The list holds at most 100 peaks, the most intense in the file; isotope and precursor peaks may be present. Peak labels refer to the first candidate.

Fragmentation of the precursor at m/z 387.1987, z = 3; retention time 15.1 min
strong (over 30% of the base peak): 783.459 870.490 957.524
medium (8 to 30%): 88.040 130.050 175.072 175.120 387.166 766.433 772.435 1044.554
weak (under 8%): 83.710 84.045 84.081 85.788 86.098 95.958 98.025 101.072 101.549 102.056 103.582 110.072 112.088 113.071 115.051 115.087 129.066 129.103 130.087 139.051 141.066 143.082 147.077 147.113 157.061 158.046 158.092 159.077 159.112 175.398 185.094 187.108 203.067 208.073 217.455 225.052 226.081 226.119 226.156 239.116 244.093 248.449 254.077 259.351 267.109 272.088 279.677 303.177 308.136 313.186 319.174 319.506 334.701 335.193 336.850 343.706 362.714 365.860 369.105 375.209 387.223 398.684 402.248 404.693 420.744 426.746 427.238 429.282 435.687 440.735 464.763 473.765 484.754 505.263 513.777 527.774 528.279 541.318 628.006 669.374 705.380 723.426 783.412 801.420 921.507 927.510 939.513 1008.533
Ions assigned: y1 +R at 175.12, y2 +Q at 303.18, y3 +V at 402.25, y4++ +R at 279.68, y5++ +Q at 343.71, y6 +P at 783.46, y7 +S at 870.49, y8 +S at 957.52, y9 +S at 1044.55, b2 +DS at 203.07, y1-NH3 at 158.09, y4-NH3 at 541.32, y5-NH3 at 669.37, y5-NH3++ at 335.19, y6-NH3 at 766.43, y7-H2O++ at 426.75, y7-NH3++ at 427.24, y8-H2O at 939.51, y9-H2O++ at 513.78, b3-H2O at 272.09, a1 at 88.04, a2 at 175.07, internal SP at 185.09, internal PQ at 226.12, imm. Q-NH3 at 84.05, imm. Q at 101.07, imm. R-NH3 at 112.09
Peptide: DSSSPQRVQR
Estimated confidence: 99%
Mods: none
Monoisotopic mass: 1158.5741 Da
Explained intensity: 70%
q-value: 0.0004
Residues whose order the peaks leave open: none

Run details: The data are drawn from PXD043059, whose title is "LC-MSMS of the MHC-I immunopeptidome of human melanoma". Sample origin: Homo sapiens. Sample details: extract: MHC class I immunoprecipitated peptides. The peptides were not produced by a protease digestion step. The spectra were recorded on orbitrap.